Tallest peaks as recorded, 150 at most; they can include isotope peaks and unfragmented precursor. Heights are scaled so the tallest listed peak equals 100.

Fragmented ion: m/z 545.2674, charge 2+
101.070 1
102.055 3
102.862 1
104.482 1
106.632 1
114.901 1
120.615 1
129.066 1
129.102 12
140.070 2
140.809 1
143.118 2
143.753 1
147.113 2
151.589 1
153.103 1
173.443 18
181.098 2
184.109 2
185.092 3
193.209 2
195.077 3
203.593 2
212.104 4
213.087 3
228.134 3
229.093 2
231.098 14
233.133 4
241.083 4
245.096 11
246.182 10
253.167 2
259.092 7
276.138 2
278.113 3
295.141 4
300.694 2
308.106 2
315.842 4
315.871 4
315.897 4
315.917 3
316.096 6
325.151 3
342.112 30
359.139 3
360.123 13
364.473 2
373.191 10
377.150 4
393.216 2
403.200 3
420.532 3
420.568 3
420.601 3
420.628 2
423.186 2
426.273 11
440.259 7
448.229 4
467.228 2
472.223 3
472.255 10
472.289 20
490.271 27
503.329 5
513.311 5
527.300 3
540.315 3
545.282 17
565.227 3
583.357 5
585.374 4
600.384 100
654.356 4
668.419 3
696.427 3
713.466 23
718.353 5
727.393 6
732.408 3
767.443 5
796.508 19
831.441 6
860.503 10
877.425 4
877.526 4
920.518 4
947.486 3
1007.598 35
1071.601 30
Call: EELNNPM(+15.99)KV [90%]
Formula: C45H76N12O17S; Explained intensity: 17%; Bond coverage: 5 of 8; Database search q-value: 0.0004; Taxon: Homo sapiens; Neutral mass: 1088.520 Da; Residues the ladder does not order: K8-V9
What each peak is: a(1) (102.055), a(2) (231.098), b(2)-H2O (241.083), y(2) (246.182), b(2) (259.092), y(3) (393.216), y(4)-CH4SO (426.273), y(4)-H2O (472.255), y(4) (490.271), y(5)-CH4SO (540.315), y(6)-CH4SO (654.356), y(6) (718.353), y(7)-CH4SO (767.443), y(7) (831.441)
Further peaks fit a co-eluting peptide: QTM(+15.99)LPSIRK (2+, m/z 545.31): y(1) (147.113), b(3) (377.150), y(4) (503.329), y(5) (600.384), y(6) (713.466), y(7) (860.503)

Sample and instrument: The sample under study is from Homo sapiens. Data were acquired on peptides that had not been treated with a protease. Instrument | Orbitrap Fusion.